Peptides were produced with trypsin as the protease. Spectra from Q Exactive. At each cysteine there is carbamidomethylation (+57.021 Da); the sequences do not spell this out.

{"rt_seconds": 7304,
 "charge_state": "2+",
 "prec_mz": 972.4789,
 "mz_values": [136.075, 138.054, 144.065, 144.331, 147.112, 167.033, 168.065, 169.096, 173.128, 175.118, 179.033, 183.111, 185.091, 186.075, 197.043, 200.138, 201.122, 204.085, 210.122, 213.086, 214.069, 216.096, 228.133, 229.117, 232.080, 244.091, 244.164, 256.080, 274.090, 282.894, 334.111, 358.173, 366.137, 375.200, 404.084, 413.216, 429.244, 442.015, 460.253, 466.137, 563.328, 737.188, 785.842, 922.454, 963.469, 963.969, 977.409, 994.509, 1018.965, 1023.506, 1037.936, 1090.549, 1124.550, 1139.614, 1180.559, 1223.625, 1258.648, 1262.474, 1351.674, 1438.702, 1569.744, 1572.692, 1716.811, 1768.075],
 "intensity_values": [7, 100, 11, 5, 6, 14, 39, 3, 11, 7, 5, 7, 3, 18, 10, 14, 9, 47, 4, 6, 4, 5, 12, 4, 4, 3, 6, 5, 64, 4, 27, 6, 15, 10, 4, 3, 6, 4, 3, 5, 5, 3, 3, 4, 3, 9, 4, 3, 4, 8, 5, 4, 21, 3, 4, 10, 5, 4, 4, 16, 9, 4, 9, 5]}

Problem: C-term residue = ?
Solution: Residue: arginine (R).

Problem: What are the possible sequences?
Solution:
1. QVFMSQVTTETEFLQR (confidence 99%)

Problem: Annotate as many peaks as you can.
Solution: 175.118 (y1 +R), 563.328 (y4 +FLQ), 922.454 (y7 +ETE), 1023.506 (y8 +T), 1124.550 (y9 +T), 1223.625 (y10 +V), 1351.674 (y11 +Q), 1438.702 (y12 +S), 1569.744 (y13 +M), 1716.811 (y14 +F), 228.133 (b2 +QV), 375.200 (b3 +F), 210.122 (b2-H2O), 358.173 (b3-NH3), 200.138 (a2), 963.469 (precursor-H2O++), 963.969 (precursor-NH3++)

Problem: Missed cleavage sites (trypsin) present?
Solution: Zero missed sites.

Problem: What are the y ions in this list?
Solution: y1, y4, y7, y8, y9, y10, y11, y12, y13 and y14.